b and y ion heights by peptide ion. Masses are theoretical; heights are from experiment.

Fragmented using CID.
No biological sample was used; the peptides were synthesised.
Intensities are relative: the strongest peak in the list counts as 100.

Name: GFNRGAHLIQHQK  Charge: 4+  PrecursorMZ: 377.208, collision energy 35
* (138.082) 1 "y3+++"
* (138.089) 1 "y2++"
* (147.113) 2 "y1"
* (205.097) 5 "b2"
* (206.619) 2 "y3++"
* (238.124) 1 "b4++"
* (256.157) 1 "y6+++"
* (275.171) 4 "y2"
* (285.152) 1 "b8+++"
* (301.843) 10 "y7+++"
* (302.154) 10 "b6++"
* (325.523) 6 "y8+++"
* (327.190) 3 "y5++"
* (365.533) 2 "b10+++"
* (370.683) 7 "b7++"
* (383.732) 5 "y6++"
* (396.563) 4 "y10+++"
* (411.220) 4 "b11+++"
* (412.230) 7 "y3"
* (427.225) 10 "b8++"
* (434.578) 100 "y11+++"
* (452.262) 11 "y7++"
* (453.906) 12 "b12+++"
* (475.241) 2 "b4"
* (483.600) 20 "y12+++"
* (483.767) 20 "b9++"
* (516.291) 3 "y9++"
* (532.263) 1 "b5"
* (540.289) 5 "y4"
* (547.796) 7 "b10++"
* (594.341) 1 "y10++"
* (603.300) 4 "b6"
* (616.326) 4 "b11++"
* (651.363) 1 "y11++"
* (653.373) 4 "y5"
* (740.359) 1 "b7"
* (766.457) 1 "y6"
* (853.443) 1 "b8"
* (966.527) 1 "b9"
* (1031.574) 1 "y9"
* (1094.585) 1 "b10"

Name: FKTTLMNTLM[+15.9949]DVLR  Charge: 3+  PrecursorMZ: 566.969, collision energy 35
* (175.119) 4 "y1"
* (189.113) 1 "b3++"
* (194.139) 1 "y3++"
* (239.637) 1 "b4++"
* (251.653) 1 "y4++"
* (276.171) 11 "b2"
* (288.203) 8 "y2"
* (296.179) 1 "b5++"
* (325.171) 7 "y5++"
* (361.699) 2 "b6++"
* (377.218) 2 "b3"
* (381.713) 10 "y6++"
* (387.271) 7 "y3"
* (432.236) 11 "y7++"
* (469.244) 9 "b8++"
* (478.266) 4 "b4"
* (489.258) 42 "y8++"
* (502.298) 34 "y4"
* (525.786) 10 "b9++"
* (554.778) 45 "y9++"
* (591.350) 16 "b5"
* (599.304) 3 "b10++"
* (611.320) 5 "y10++"
* (649.334) 100 "y5"
* (656.817) 4 "b11++"
* (661.844) 1 "y11++"
* (706.352) 2 "b12++"
* (712.368) 7 "y12++"
* (722.391) 23 "b6"
* (762.418) 22 "y6"
* (776.415) 2 "y13++"
* (836.433) 9 "b7"
* (863.466) 7 "y7"
* (937.481) 7 "b8"
* (977.508) 6 "y8"
* (1050.565) 3 "b9"
* (1108.549) 1 "y9"
* (1197.601) 1 "b10"
* (1423.728) 1 "y12"

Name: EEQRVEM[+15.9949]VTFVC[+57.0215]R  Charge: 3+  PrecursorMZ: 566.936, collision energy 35
* (168.078) 1 "y2++"
* (175.119) 2 "y1"
* (259.092) 1 "b2"
* (272.130) 1 "b4++"
* (291.147) 7 "y4++"
* (321.664) 1 "b5++"
* (335.150) 13 "y2"
* (341.671) 7 "y5++"
* (386.185) 1 "b6++"
* (387.151) 1 "b3"
* (391.205) 3 "y6++"
* (434.218) 57 "y3"
* (459.703) 10 "b7++"
* (464.723) 8 "y7++"
* (509.237) 22 "b8++"
* (529.244) 8 "y8++"
* (559.761) 25 "b9++"
* (578.778) 1 "y9++"
* (581.286) 100 "y4"
* (633.295) 11 "b10++"
* (642.321) 5 "b5"
* (656.829) 5 "y10++"
* (682.334) 44 "y5"
* (720.858) 12 "y11++"
* (762.845) 3 "b12++"
* (771.363) 3 "b6"
* (781.403) 11 "y6"
* (785.379) 1 "y12++"
* (918.399) 1 "b7"
* (928.438) 4 "y7"
* (1017.467) 2 "b8"
* (1057.480) 1 "y8"
* (1118.515) 1 "b9"

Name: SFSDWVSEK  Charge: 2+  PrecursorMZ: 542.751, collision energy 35
* (235.108) 24 "b2"
* (276.155) 1 "y2"
* (322.140) 3 "b3"
* (324.671) 1 "y5++"
* (363.187) 15 "y3"
* (425.701) 2 "y7++"
* (437.167) 3 "b4"
* (462.256) 5 "y4"
* (499.235) 3 "y8++"
* (623.246) 3 "b5"
* (648.335) 6 "y5"
* (722.314) 7 "b6"
* (763.362) 9 "y6"
* (809.346) 1 "b7"
* (850.394) 100 "y7"
* (938.389) 1 "b8"
* (997.463) 1 "y8"

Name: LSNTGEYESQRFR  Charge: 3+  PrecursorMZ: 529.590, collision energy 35
* (175.119) 1 "y1"
* (201.123) 8 "b2"
* (315.166) 1 "b3"
* (322.187) 1 "y2"
* (347.193) 2 "y5++"
* (411.714) 1 "y6++"
* (416.214) 4 "b4"
* (473.235) 1 "b5"
* (478.288) 1 "y3"
* (493.246) 4 "y7++"
* (557.767) 4 "y8++"
* (586.278) 32 "y9++"
* (602.278) 1 "b6"
* (633.291) 1 "b11++"
* (636.802) 20 "y10++"
* (693.823) 100 "y11++"
* (706.826) 1 "b12++"
* (737.339) 52 "y12++"
* (765.341) 1 "b7"
* (822.422) 1 "y6"
* (894.384) 1 "b8"

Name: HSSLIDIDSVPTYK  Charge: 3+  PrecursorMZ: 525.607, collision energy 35
* (147.113) 1 "y1"
* (206.116) 1 "y3++"
* (213.111) 1 "b4++"
* (225.098) 1 "b2"
* (254.642) 6 "y4++"
* (269.653) 2 "b5++"
* (304.176) 1 "y5++"
* (310.176) 1 "y2"
* (312.130) 1 "b3"
* (327.166) 7 "b6++"
* (347.692) 2 "y6++"
* (383.708) 48 "b7++"
* (405.206) 9 "y7++"
* (411.224) 3 "y3"
* (425.214) 10 "b4"
* (441.222) 9 "b8++"
* (461.748) 12 "y8++"
* (484.738) 19 "b9++"
* (508.277) 100 "y4"
* (534.272) 16 "b10++"
* (538.298) 28 "b5"
* (575.803) 1 "y10++"
* (582.798) 2 "b11++"
* (607.345) 18 "y5"
* (632.345) 1 "y11++"
* (633.322) 1 "b12++"
* (653.325) 78 "b6"
* (694.377) 33 "y6"
* (714.854) 4 "b13++"
* (719.377) 1 "y13++"
* (766.409) 12 "b7"
* (809.404) 52 "y7"
* (881.436) 4 "b8"
* (922.488) 2 "y8"
* (968.468) 4 "b9"
* (1037.515) 1 "y9"
* (1067.537) 2 "b10"
* (1150.599) 1 "y10"

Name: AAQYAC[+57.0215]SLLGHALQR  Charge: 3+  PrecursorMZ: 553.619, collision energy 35
* (175.119) 1 "y1"
* (244.153) 1 "y4++"
* (271.140) 5 "b3"
* (303.178) 1 "y2"
* (312.682) 2 "y5++"
* (341.193) 4 "y6++"
* (397.735) 7 "y7++"
* (416.262) 2 "y3"
* (434.203) 5 "b4"
* (454.277) 5 "y8++"
* (487.299) 2 "y4"
* (497.793) 15 "y9++"
* (505.241) 11 "b5"
* (577.809) 46 "y10++"
* (586.779) 1 "b11++"
* (613.327) 46 "y11++"
* (622.298) 1 "b12++"
* (624.358) 1 "y5"
* (665.271) 3 "b6"
* (678.840) 1 "b13++"
* (681.379) 2 "y6"
* (694.859) 100 "y12++"
* (742.869) 1 "b14++"
* (752.303) 1 "b7"
* (758.888) 52 "y13++"
* (794.407) 3 "y14++"
* (794.463) 3 "y7"
* (865.387) 1 "b8"
* (907.547) 2 "y8"
* (978.471) 1 "b9"
* (994.579) 1 "y9"
* (1035.493) 1 "b10"
* (1154.610) 1 "y10"

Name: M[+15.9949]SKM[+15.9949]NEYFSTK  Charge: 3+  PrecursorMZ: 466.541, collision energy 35
* (147.113) 3 "y1"
* (168.100) 1 "y3++"
* (182.088) 1 "b3++"
* (235.075) 4 "b2"
* (241.634) 7 "y4++"
* (248.160) 4 "y2"
* (255.606) 1 "b4++"
* (312.628) 6 "b5++"
* (323.166) 12 "y5++"
* (335.193) 19 "y3"
* (363.170) 21 "b3"
* (377.149) 52 "b6++"
* (387.687) 3 "y6++"
* (458.681) 31 "b7++"
* (482.261) 79 "y4"
* (510.205) 4 "b4"
* (518.226) 7 "y8++"
* (532.215) 5 "b8++"
* (575.731) 2 "b9++"
* (582.274) 13 "y9++"
* (624.248) 5 "b5"
* (625.790) 25 "y10++"
* (626.255) 25 "b10++"
* (645.324) 100 "y5"
* (753.291) 10 "b6"
* (774.367) 5 "y6"
* (888.410) 1 "y7"
* (916.354) 1 "b7"
* (1035.445) 1 "y8"
* (1063.422) 1 "b8"

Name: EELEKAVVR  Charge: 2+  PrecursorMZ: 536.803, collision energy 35
* (175.119) 13 "y1"
* (259.092) 17 "b2"
* (274.187) 16 "y2"
* (286.698) 8 "y5++"
* (351.219) 4 "y6++"
* (372.177) 5 "b3"
* (373.256) 29 "y3"
* (400.213) 1 "b7++"
* (407.761) 100 "y7++"
* (444.293) 74 "y4"
* (449.748) 1 "b8++"
* (472.282) 37 "y8++"
* (501.219) 10 "b4"
* (572.388) 70 "y5"
* (629.314) 2 "b5"
* (700.351) 7 "b6"
* (701.430) 51 "y6"
* (799.420) 6 "b7"
* (814.515) 37 "y7"
* (898.488) 8 "b8"
* (943.557) 1 "y8"

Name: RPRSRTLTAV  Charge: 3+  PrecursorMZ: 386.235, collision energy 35
* (118.086) 16 "y1"
* (127.584) 1 "b2++"
* (189.123) 17 "y2"
* (205.635) 9 "b3++"
* (249.151) 2 "b4++"
* (254.161) 12 "b2"
* (290.171) 11 "y3"
* (327.201) 11 "b5++"
* (330.706) 3 "y6++"
* (374.222) 44 "y7++"
* (377.725) 6 "b6++"
* (434.267) 6 "b7++"
* (452.272) 28 "y8++"
* (484.791) 17 "b8++"
* (497.294) 5 "b4"
* (500.799) 28 "y9++"
* (520.310) 100 "b9++"
* (653.395) 1 "b5"
* (660.404) 2 "y6"
* (747.436) 3 "y7"
* (754.443) 1 "b6"
* (867.527) 1 "b7"
* (903.537) 1 "y8"
* (1000.590) 1 "y9"

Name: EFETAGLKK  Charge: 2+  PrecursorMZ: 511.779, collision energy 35
* (147.113) 6 "y1"
* (223.160) 1 "y4++"
* (275.208) 9 "y2"
* (277.118) 12 "b2"
* (309.203) 6 "y6++"
* (373.724) 10 "y7++"
* (388.292) 19 "y3"
* (406.161) 27 "b3"
* (438.727) 10 "b8++"
* (445.313) 41 "y4"
* (447.258) 100 "y8++"
* (516.350) 19 "y5"
* (578.246) 3 "b5"
* (617.398) 69 "y6"
* (635.267) 4 "b6"
* (746.441) 53 "y7"
* (748.351) 17 "b7"
* (876.446) 18 "b8"
* (893.509) 6 "y8"

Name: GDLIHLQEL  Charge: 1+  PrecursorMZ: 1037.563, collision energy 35
* (389.203) 1 "y3"
* (399.224) 1 "b4"
* (502.287) 2 "y4"
* (536.283) 34 "b5"
* (639.346) 43 "y5"
* (649.367) 74 "b6"
* (752.430) 7 "y6"
* (777.425) 57 "b7"
* (865.514) 23 "y7"
* (906.468) 100 "b8"
* (980.541) 1 "y8"